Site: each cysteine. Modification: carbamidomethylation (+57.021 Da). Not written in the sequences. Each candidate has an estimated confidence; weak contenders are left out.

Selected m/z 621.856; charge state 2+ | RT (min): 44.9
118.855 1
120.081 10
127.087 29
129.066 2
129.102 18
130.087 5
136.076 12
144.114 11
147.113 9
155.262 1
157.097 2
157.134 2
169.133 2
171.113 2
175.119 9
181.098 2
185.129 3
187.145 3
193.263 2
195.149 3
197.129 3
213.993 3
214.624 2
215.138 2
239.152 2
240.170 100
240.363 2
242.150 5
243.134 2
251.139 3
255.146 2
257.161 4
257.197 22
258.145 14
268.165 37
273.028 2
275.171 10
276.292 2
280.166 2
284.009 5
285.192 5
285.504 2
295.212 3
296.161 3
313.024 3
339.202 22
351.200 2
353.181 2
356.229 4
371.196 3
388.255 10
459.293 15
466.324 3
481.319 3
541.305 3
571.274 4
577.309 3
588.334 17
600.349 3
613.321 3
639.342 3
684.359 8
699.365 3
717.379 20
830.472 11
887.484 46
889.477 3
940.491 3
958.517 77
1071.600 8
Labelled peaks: 129.066 internal-AG, 129.102 y1-H2O, 130.087 y1-NH3, 144.114 a1, 147.113 y1, 157.134 internal-LA-CO, 171.113 internal-GL, 185.129 internal-LA, 215.138 internal-LE-CO, 242.150 internal-LQ, 243.134 internal-LE, 257.161 y2-H2O, 257.197 a2, 258.145 y2-NH3, 268.165 b2-NH3, 275.171 y2, 285.192 b2, 339.202 b3-NH3, 356.229 b3, 371.196 internal-AGLE, 388.255 y3, 459.293 y4, 588.334 y5, 699.365 y6-H2O, 717.379 y6, 887.484 y8, 958.517 y9, 1071.600 y10
Shortlist:
1) (carb)-KLAGLEEALQK: highly likely, 95%
2) K(carb)LAGLEEALQK: less likely, 5%
Chemical formula: C54H95N15O18; Calculated monoisotopic mass: 1241.6980 Da; Matched intensity: 59%; Source protein: Keratin, type II cuticular Hb2 (KRT82, Q9NSB4); Precursor neutral mass: 1241.697 Da

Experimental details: Derived from Homo sapiens. Fragmentation by HCD.